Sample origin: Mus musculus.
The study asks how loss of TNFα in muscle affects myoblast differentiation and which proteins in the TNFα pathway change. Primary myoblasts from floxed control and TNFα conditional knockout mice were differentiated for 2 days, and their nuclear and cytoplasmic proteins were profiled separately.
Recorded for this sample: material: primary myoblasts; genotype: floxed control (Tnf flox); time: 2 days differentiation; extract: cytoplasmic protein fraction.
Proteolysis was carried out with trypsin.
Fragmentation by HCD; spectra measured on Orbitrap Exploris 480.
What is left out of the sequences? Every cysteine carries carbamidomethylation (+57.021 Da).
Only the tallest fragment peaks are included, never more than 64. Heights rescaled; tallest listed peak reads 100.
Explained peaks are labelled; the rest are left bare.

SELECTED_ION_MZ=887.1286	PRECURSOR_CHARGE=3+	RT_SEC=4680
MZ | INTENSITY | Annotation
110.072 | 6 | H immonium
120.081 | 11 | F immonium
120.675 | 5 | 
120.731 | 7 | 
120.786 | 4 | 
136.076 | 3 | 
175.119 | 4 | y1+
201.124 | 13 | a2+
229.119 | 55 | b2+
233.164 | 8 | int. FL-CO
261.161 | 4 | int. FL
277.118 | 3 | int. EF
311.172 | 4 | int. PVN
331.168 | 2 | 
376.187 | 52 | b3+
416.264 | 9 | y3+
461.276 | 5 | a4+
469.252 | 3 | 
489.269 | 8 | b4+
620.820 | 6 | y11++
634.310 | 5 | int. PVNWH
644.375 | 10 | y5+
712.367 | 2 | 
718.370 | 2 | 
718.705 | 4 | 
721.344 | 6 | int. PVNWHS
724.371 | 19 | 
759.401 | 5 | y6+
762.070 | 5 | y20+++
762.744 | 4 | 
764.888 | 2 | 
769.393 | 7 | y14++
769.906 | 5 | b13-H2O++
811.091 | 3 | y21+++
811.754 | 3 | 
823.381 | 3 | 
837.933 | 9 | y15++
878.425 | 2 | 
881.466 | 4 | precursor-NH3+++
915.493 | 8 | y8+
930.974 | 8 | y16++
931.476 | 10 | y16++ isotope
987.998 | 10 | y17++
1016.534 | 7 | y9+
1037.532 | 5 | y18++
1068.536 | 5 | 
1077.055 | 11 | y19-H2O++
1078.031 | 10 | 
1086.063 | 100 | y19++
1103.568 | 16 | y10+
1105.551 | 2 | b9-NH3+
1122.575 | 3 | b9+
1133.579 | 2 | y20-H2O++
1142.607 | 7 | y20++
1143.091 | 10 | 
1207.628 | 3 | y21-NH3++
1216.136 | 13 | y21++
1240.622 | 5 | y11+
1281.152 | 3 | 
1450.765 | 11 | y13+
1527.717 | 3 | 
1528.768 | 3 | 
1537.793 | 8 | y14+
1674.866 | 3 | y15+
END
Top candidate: VEFLPVNWHSPLHSTGVDIDLQR [99%]
Formula: C121H183N33O35; Calculated monoisotopic mass: 2658.3554 Da; Error: +3.2 ppm; Share of listed intensity explained: 83%; Backbone bonds with an ion: 17 of 22; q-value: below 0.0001; Stretches of unproven order: V1-E2, P11-L12, G16-V17, I19-D20, L21-Q22